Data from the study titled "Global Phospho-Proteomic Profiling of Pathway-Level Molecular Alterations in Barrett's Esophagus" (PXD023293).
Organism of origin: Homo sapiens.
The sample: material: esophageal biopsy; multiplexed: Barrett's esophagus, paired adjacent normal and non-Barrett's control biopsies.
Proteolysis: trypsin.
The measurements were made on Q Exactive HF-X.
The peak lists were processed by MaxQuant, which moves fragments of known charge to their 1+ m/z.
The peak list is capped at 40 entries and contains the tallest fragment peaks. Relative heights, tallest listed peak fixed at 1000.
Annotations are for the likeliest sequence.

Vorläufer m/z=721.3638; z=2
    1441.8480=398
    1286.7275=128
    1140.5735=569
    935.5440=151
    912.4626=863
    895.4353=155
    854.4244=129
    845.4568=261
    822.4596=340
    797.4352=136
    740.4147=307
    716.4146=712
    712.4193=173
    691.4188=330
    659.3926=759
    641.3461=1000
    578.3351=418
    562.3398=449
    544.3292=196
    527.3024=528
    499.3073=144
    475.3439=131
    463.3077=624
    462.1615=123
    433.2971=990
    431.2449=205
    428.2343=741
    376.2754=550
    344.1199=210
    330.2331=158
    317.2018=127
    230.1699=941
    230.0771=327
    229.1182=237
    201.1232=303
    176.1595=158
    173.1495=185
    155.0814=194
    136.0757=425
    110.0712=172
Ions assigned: 376.2754 (y1 +K[TMT6plex]); 463.3077 (y2 +S); 578.3351 (y3 +D); 691.4188 (y4 +I); 822.4596 (y5 +M); 935.5440 (y6 +L); 230.0771 (b2 +ND); 344.1199 (b4 +GG); 136.0757 (Imm-Y); 230.1699 (intact tag)
Best hit: NDGGYLMIDSK[TMT6plex], probability 0.99
Mods: a TMT 6/10/11-plex tag on K11
Monoisotopic mass: 1440.7122 Da
Precursor error: +0.6 ppm
Bond coverage: 8 of 10
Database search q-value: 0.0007
Protein: Desmoglein-3 (DSG3, P32926)
Protein positions: 430-440